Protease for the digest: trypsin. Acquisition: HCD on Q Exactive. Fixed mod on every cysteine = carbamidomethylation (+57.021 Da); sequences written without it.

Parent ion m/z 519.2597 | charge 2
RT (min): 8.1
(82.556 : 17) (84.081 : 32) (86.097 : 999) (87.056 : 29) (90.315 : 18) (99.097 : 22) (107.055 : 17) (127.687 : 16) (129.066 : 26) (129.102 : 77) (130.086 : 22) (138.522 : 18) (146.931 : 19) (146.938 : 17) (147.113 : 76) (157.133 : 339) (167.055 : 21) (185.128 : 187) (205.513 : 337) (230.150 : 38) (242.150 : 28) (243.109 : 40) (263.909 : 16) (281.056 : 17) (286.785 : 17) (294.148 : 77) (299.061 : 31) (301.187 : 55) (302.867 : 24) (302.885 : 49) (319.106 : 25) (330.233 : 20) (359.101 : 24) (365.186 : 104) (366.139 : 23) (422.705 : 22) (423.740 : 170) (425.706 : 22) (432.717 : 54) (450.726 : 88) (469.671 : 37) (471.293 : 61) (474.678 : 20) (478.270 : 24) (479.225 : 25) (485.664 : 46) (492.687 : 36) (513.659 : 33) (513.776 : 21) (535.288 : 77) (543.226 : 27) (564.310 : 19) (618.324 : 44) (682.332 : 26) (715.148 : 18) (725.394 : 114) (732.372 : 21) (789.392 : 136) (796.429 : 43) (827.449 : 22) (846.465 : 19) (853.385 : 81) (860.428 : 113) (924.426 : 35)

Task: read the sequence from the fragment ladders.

Since the precursor at m/z 519.2597 has charge 2+, its neutral mass is 1036.505 Da.

The y-ion series, read from the C-terminus, with a start of 19.018 (water plus a proton):
y1 147.113: +128.095 = K
y2 294.148: +147.035 = M(+15.99)
y3 365.186: +71.038 = A
y4 478.270: +113.084 = L/I
y5 535.288: +57.018 = G
y6 682.332: +147.044 = M(+15.99)
y8 853.385: +171.053 = a gap that fits G + N (order open)
y9 924.426: +71.041 = A
Whole peptide (MH+) minus the last y ion: 113.09 = L/I

The b-ion series, read from the N-terminus, with a start of 1.007 (one proton):
b2 185.128: +184.121 = a gap that fits A + L/I (order open)
b3 242.150: +57.022 = G

The complement of y 682.332 lies 114.04 from b 242.150: N

The peptide comes out as IAGNM[Oxidation]GLAM[Oxidation]K, calculated mass 1036.505 Da. Note that the steps do not separate L from I.

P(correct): 99%
Labelled peaks:
mz,ion
147.113,y1
294.148,y2
365.186,y3
478.270,y4
535.288,y5
682.332,y6
853.385,y8
924.426,y9
185.128,b2
242.150,b3
129.102,y1-H2O
130.086,y1-NH3
230.150,y2-CH4SO
301.187,y3-CH4SO
471.293,y5-CH4SO
618.324,y6-CH4SO
732.372,y7-CH4SO
789.392,y8-CH4SO
860.428,y9-CH4SO
543.226,b6-NH3
157.133,a2
129.066,int(AG)
243.109,int(AGN)
319.106,int(GNM[Oxidation])
84.081,imm. K-NH3
86.097,imm. L/I
87.056,imm. N